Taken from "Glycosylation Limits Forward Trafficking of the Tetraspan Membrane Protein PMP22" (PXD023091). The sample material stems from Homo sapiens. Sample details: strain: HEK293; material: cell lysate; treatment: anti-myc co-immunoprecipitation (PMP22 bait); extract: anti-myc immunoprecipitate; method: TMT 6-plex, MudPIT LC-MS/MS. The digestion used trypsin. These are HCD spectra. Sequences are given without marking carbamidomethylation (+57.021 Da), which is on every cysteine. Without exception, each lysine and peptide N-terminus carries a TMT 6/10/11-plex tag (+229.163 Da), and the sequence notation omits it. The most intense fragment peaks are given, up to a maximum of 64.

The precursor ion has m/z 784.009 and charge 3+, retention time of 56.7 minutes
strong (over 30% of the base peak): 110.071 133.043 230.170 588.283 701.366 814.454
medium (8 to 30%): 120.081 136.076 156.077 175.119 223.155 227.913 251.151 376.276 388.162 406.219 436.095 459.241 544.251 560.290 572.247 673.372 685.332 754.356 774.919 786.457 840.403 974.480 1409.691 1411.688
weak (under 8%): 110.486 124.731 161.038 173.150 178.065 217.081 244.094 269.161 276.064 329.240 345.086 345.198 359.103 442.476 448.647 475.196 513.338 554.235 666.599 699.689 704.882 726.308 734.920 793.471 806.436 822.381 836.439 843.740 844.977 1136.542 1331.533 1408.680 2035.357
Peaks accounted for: 156.077: y1+ +H, 269.161: y2+ +I, 406.219: y3+ +H, 840.403: y7+, 345.198: b1+ +D, 459.241: b3+ +GG, 588.283: b4+ +E, 701.366: b5+ +L, 814.454: b6+ +L, 974.480: b7+ +C, 251.151: y2-H2O+, 560.290: a4+, 673.372: a5+, 786.457: a6+, 217.081: int DT, 244.094: int GGE, 276.064: int CD, 388.162: int SYH, 436.095: int CCD, 475.196: int SSYH, 572.247: int PSSYH, 685.332: int PSSYHI, 110.071: H immonium, 133.043: C(cam) immonium, 136.076: Y immonium, 230.170: whole tag
Top candidate: DGGELLCCDTCPSSYHIH (prob. 99%)
Formula: C94[13C]4H149N26[15N]O34S3 | Monoisotopic mass: 2349.0027 Da | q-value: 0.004 | Protein match: Chromodomain-helicase-DNA-binding protein 4 (CHD4, Q14839) | Residues: 457-474 | Species: Homo sapiens | Neutral mass: 2349.005 Da | Termini: one end was not made by the enzyme